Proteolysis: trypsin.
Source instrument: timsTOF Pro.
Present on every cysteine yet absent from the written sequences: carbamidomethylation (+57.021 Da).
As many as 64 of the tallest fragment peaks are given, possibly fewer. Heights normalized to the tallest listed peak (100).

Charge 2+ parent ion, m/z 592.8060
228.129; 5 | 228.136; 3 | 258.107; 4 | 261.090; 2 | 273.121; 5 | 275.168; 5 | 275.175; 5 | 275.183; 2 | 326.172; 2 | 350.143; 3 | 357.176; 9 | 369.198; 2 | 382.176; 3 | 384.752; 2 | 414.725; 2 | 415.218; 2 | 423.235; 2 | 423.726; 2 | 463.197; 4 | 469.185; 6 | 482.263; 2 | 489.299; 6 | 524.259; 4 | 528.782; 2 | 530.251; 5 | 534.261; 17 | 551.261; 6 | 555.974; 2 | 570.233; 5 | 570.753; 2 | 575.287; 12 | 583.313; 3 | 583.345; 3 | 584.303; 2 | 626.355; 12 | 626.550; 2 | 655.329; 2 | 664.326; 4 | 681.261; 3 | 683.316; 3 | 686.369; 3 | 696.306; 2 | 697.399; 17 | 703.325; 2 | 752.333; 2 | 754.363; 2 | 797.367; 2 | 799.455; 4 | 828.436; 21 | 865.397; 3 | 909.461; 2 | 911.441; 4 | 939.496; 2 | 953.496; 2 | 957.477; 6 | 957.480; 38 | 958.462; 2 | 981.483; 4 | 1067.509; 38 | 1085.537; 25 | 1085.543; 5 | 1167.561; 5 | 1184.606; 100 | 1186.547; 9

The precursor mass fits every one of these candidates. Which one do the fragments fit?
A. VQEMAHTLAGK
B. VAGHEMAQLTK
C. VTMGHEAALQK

Best fit: A
A count of matched b and y ions gives 13 for A, 5 for B and 3 for C.

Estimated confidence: secure
Marked peaks: 275.168 (y3), 489.299 (y5), 626.355 (y6), 697.399 (y7), 828.436 (y8), 414.725 (y8^2+), 957.480 (y9), 1085.543 (y10), 228.136 (b2), 357.176 (b3), 696.306 (b6), 797.367 (b7), 981.483 (b9), 1067.509 (y10-18), 534.261 (y10-18^2+), 584.303 (prec-17^2+), 1184.606 (prec), 423.235 (int(AHTL)), 469.185 (int(EMAH))